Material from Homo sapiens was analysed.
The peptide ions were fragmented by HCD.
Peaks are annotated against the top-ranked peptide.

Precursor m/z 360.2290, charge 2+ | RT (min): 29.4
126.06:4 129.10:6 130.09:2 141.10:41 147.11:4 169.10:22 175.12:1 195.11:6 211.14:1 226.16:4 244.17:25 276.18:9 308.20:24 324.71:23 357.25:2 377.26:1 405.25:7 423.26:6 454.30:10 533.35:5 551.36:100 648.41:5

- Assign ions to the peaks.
  147.11 y1 +K | 244.17 y2 +P | 357.25 y3 +I | 454.30 y4 +P | 551.36 y5 +P | 276.18 y5++ | 648.41 y6 +P | 324.71 y6++ | 169.10 b2 +AP | 129.10 y1-H2O | 130.09 y1-NH3 | 226.16 y2-H2O | 141.10 a2 | 195.11 internal PP | 211.14 internal PI | 308.20 internal PPI | 405.25 internal PPPI

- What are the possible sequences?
  1. APPPIPK (confidence 99%)

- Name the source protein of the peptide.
  Engulfment and cell motility protein 1 (ELMO1, Q92556), residues 709 to 715 (other genes whose proteins hold it: 1).